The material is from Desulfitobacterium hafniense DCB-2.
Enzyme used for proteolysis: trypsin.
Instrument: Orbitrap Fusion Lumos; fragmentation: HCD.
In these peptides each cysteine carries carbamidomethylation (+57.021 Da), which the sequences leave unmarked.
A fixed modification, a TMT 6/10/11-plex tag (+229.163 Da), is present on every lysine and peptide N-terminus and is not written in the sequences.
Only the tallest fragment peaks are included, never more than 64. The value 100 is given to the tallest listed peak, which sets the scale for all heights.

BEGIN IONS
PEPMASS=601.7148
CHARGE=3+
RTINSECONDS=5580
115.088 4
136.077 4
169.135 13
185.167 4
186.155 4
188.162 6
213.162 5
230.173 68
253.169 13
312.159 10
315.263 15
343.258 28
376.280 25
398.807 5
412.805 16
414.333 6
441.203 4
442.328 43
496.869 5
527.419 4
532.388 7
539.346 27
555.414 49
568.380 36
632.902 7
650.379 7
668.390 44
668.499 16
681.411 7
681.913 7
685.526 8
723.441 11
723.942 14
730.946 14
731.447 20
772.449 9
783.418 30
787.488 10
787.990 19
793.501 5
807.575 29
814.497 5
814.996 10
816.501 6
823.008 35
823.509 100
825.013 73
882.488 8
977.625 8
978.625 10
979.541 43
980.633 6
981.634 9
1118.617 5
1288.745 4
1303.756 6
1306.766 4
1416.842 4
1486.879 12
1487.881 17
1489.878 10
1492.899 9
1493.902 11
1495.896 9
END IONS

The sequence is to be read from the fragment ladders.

The precursor ion (m/z 601.7148, charge 3+) has a neutral mass of 1802.123 Da.

Reading the y ions from the C-terminus, with water plus a proton (19.018) as the start:
y1 376.280: +357.262 = K(+229.16)
y2 539.346: +163.066 = Y
y3 668.390: +129.044 = E
y4 783.418: +115.028 = D
y5 882.488: +99.070 = V
y6 979.541: +97.053 = P
From the last y ion up to MH+: 823.59 = a gap of unknown composition

The b series goes from the N-terminus, and its starting value is a proton (1.007):
b1 343.258: +342.251 = L/I with the terminal +229.16
b2 442.328: +99.070 = V
b3 555.414: +113.086 = L/I
b4 668.499: +113.085 = L/I

b 668.499 plus y 979.541 differs from the neutral mass plus two protons by 156.10 = R

Matched peptide: LVILRPVDEYK. Calculated mass: 1802.107 Da. The steps do not tell L from I, so the letters chosen there are not shown by the ladders.

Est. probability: 99%
Matched peaks: 376.280 = y1 | 539.346 = y2 | 668.390 = y3 | 783.418 = y4 | 882.488 = y5 | 979.541 = y6 | 681.411 = y9 2+ | 730.946 = y10 2+ | 343.258 = b1 | 442.328 = b2 | 555.414 = b3 | 668.499 = b4 | 412.805 = b5 2+ | 568.380 = b8 2+ | 632.902 = b9 2+ | 650.379 = y3-H2O | 1118.617 = y7-NH3 | 807.575 = b5-NH3 | 315.263 = a1 | 414.333 = a2 | 527.419 = a3 | 185.167 = internal VI-CO | 213.162 = internal VI | 312.159 = internal PVD | 441.203 = internal PVDE | 136.077 = imm. Y | 230.173 = tag ion | 681.913 = y9 2+ M+1 | 731.447 = y10 2+ M+1